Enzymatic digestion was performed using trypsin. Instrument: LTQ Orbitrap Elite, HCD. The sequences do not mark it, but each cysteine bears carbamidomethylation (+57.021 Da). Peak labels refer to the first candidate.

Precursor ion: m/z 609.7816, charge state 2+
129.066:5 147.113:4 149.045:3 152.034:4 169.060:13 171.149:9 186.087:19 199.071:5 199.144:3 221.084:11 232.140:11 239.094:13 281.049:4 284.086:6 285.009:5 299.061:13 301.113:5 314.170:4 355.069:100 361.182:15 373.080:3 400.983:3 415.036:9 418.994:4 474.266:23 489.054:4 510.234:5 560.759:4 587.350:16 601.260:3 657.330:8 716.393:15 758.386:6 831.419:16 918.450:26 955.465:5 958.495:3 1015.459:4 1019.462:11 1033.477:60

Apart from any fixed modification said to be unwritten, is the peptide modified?
No.

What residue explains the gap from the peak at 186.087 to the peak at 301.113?
The difference is 115.026, which corresponds to aspartate (D), residue mass 115.027.

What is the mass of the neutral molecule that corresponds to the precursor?
Evaluating 2 × (m/z − 1.00728) gives 1217.549 Da.

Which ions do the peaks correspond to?
  232.140 y2
  361.182 y3
  474.266 y4
  587.350 y5
  716.393 y6
  831.419 y7
  918.450 y8
  1033.477 y9
  186.087 b2
  301.113 b3
  1015.459 y9-H2O
  169.060 b2-NH3
  284.086 b3-NH3

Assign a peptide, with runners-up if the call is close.
GQDSDEIIEGR, almost certain

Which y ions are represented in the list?
y2, y3, y4, y5, y6, y7, y8 and y9.

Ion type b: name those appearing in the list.
b2 and b3.